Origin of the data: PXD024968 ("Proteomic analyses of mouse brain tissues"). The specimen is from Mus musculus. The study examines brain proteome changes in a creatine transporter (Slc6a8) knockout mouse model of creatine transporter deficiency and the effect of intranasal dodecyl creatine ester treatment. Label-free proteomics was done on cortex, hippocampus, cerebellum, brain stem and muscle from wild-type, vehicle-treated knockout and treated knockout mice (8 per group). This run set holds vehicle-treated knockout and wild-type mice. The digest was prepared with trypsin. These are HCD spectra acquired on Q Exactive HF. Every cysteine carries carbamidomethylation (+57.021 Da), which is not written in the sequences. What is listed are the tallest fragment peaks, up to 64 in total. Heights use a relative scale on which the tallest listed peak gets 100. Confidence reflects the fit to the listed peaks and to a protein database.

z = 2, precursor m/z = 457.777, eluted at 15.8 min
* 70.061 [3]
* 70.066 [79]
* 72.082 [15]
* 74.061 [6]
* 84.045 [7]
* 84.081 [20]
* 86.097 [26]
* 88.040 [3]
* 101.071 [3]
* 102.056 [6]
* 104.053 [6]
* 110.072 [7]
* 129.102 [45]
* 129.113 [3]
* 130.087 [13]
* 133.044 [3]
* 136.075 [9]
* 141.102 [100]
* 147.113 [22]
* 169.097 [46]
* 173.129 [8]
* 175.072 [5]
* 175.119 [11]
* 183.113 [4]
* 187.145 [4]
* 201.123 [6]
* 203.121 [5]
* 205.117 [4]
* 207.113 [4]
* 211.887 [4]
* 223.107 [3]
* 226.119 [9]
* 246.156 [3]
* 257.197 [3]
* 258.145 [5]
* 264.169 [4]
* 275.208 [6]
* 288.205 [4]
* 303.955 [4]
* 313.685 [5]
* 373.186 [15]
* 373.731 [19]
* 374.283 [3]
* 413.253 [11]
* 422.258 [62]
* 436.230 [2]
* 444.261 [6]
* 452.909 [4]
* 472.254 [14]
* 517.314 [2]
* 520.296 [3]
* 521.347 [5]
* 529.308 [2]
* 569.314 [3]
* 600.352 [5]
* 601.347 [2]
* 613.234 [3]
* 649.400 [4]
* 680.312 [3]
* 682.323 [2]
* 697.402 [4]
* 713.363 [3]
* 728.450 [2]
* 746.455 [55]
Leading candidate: APPQFVKK (prob. 99%)
Mods: none | Intensity explained: 73% | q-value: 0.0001 | Taxon: Mus musculus | Stretches of unproven order: F5-V6
Assignments:
a2 141.102
imm(P) 70.066
y7(2+) 422.258
y6 746.455
b2 169.097
y1-H2O 129.102
y1 147.113
imm(K-NH3) 84.081
y6(2+) 373.731
imm(V) 72.082
internal PQF 373.186
internal PQFV 472.254
y1-NH3 130.087
internal PQ 226.119
imm(Q-NH3) 84.045
y2 275.208
y4 521.347
internal PQFVK 600.352
y5 649.400
internal PPQFVK 697.402
y2-H2O 257.197
imm(Q) 101.071